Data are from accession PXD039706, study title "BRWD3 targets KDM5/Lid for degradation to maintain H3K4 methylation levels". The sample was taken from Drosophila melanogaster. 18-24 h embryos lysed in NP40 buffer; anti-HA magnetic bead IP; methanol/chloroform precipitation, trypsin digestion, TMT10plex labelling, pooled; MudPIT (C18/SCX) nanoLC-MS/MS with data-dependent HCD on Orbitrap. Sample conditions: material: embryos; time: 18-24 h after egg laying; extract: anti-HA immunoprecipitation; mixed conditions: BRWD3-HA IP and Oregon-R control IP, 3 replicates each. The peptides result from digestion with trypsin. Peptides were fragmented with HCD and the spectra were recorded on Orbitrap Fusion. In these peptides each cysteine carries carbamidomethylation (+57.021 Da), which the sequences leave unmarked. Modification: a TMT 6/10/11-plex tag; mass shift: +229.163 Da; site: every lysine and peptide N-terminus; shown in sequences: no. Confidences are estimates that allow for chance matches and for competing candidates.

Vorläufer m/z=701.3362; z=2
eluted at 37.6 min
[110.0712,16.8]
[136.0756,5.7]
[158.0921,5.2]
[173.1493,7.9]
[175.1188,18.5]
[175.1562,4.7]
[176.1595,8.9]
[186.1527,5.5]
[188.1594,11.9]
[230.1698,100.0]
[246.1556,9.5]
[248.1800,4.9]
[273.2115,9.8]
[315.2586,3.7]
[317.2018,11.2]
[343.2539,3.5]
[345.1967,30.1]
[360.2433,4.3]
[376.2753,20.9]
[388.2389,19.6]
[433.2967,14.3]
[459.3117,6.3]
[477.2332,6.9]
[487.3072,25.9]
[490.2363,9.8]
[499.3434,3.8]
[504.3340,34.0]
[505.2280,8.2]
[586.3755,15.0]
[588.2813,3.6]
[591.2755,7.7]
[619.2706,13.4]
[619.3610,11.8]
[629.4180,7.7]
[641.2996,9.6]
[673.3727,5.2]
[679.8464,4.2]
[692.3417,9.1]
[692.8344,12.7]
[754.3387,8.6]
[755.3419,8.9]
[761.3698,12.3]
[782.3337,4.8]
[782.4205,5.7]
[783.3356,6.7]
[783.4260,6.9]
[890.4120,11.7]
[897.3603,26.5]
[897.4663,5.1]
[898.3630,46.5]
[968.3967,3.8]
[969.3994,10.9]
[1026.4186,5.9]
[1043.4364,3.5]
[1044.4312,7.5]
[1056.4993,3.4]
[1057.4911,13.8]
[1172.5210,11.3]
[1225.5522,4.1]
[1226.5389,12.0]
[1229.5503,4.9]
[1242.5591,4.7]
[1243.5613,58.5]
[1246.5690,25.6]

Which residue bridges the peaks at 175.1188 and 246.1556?
For a gap of 71.0368, the match is alanine (A), with residue mass 71.0371.

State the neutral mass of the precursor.
The calculation (m/z − 1.00728) × 2 returns 1400.658 Da.

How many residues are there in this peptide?
Peptide length = 10 residues.

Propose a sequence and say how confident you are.
* DMGIDEHEAR	confident, 99%

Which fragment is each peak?
110.0712 Imm-H | 158.0921 y1-17 | 175.1188 y1 | 230.1698 intact tag | 246.1556 y2 | 317.2018 a1 | 345.1967 b1 | 641.2996 y5 | 761.3698 b5 | 890.4120 b6

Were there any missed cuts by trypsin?
Zero.

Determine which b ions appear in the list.
b1, b5 and b6.

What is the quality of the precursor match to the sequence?
A theoretical m/z of 701.3351 puts the error at +1.5 ppm.